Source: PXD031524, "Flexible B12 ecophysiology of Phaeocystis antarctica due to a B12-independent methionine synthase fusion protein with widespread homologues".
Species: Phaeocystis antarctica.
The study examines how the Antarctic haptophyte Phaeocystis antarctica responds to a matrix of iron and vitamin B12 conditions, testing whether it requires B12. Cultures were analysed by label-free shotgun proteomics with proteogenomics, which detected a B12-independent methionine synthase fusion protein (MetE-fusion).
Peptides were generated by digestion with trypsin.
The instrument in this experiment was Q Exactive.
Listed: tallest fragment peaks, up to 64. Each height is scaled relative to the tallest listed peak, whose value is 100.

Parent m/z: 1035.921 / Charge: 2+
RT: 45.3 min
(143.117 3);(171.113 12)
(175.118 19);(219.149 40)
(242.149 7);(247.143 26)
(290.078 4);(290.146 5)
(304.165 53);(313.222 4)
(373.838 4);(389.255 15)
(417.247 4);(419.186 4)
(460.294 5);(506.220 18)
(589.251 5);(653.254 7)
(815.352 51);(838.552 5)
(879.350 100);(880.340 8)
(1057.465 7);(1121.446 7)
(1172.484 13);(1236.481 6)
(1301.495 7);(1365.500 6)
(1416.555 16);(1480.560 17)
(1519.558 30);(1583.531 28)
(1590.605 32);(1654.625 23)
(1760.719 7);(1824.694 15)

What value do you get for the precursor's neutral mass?
2069.827 Da. Working: subtract the proton mass 1.00728 from the m/z, then multiply by 2.

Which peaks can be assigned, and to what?
175.118 (y1), 290.146 (y2), 419.186 (y3), 506.220 (y4), 653.254 (y5), 879.350 (y7), 1121.446 (y9), 1236.481 (y10), 1365.500 (y11), 1480.560 (y12), 1583.531 (y13), 1824.694 (y16), 247.143 (b2), 304.165 (b3), 417.247 (b4), 815.352 (y7-CH4SO), 1172.484 (y10-CH4SO), 1416.555 (y12-CH4SO), 1519.558 (y13-CH4SO), 219.149 (a2), 389.255 (a4), 143.117 (internal-GL-CO), 171.113 (internal-GL), 242.149 (internal-GLA), 290.078 (internal-ACD)

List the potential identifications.
FVGLACDEDNQPEM[Oxidation]SEDR
P(correct): 98%

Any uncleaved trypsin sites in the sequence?
It has none.

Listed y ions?
y1, y2, y3, y4, y5, y7, y9, y10, y11, y12, y13 and y16.